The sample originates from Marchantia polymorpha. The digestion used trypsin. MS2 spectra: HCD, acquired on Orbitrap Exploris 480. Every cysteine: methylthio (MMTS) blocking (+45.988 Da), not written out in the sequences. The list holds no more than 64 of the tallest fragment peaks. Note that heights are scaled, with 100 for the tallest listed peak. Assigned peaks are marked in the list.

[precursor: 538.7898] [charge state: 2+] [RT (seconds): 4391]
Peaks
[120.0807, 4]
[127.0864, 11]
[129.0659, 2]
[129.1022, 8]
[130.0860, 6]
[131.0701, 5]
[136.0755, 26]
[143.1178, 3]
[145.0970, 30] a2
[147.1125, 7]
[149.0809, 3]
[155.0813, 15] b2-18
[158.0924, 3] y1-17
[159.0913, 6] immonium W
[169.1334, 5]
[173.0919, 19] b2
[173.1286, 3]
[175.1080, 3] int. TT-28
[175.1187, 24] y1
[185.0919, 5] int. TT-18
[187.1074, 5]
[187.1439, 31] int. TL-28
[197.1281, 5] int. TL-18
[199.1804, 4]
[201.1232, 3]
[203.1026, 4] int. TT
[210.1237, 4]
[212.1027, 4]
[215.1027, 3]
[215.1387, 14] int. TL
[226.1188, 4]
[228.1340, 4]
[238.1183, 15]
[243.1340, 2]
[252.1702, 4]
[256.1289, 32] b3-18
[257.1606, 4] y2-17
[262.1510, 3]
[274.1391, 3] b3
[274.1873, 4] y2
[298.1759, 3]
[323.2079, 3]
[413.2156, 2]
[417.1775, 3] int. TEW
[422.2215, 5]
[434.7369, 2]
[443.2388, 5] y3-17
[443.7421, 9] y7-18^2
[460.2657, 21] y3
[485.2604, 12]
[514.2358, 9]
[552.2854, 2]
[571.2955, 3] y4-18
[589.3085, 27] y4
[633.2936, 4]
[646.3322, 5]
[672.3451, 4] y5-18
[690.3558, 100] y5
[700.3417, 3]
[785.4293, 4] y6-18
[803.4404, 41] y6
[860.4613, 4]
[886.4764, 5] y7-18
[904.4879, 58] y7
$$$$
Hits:
#1 ATTLTEWVR [very strong, 99%]
Molecular formula: C48H77N13O15
Mass error: -1.1 ppm
Observed mass: 1075.565 Da
Residues the ladder does not order: A1-T2